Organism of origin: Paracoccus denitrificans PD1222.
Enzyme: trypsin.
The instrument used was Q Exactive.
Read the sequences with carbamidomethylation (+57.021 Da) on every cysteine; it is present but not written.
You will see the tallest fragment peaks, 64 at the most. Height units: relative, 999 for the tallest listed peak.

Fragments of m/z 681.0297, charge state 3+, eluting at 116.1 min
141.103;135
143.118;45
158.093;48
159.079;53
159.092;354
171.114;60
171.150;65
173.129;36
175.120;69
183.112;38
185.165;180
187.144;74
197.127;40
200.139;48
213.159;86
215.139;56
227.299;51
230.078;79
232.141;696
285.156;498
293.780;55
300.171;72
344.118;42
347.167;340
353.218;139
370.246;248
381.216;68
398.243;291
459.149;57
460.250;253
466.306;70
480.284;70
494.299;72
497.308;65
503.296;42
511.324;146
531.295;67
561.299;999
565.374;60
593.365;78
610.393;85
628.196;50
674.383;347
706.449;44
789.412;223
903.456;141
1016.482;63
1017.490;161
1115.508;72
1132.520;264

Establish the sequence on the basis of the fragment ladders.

In neutral form, the 3+ precursor at m/z 681.0297 has a mass of 2040.067 Da.

Stepping through the y ions from the C-terminus, beginning from water plus a proton (19.018):
y1 175.120: +156.102 = R
y2 232.141: +57.021 = G
y3 347.167: +115.026 = D
y4 460.250: +113.083 = L/I
y5 561.299: +101.049 = T
y6 674.383: +113.084 = L/I
y7 789.412: +115.029 = D
y8 903.456: +114.044 = N
y9 1017.490: +114.034 = N
y10 1132.520: +115.030 = D
From the last y ion to the intact peptide (MH+): 908.55 = unidentified residues

From the N-terminus, the b series, with one proton (1.007) as its origin:
b2 171.114: +170.107 = tentatively A + V, or G + L/I, order unknown
b3 285.156: +114.042 = N
b4 398.243: +113.087 = L/I
b5 511.324: +113.081 = L/I
b6 610.393: +99.069 = V

Across the two ladders, b 610.393 to the complement of y 1132.520: 299.17 = tentatively L/I + W, order unknown

These singly charged ions give only part of the sequence: {170.107}NLLV{299.17}DNNDLTLDGR. Each L may be isoleucine.

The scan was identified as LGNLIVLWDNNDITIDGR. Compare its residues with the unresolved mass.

The gap of 170.107 is LG, calculated 170.106.
The gap of 299.17 is LW, calculated 299.163.
Whole peptide: calculated 2040.064 Da, measured 2040.067.

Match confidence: high
Assignments:
y5	561.299
y2	232.141
b3	285.156
immonium W	159.092
y6	674.383
y3	347.167
b4	398.243
y10	1132.520
y4	460.250
a4	370.246
y7	789.412
int(IV-CO)	185.165
y9	1017.490
b5	511.324
y8	903.456
int(IV)	213.159
b6	610.393
int(DN)	230.078
b6-NH3	593.365
int(IT-CO)	187.144
y10-NH3	1115.508
int(LW)	300.171
b5-NH3	494.299
y1	175.120
b4-NH3	381.216
b2	171.114
int(DNND)	459.149
int(IT)	215.139
y1-NH3	158.093
a2	143.118
b7-NH3	706.449
int(DNN)	344.118
int(IT-H2O)	197.127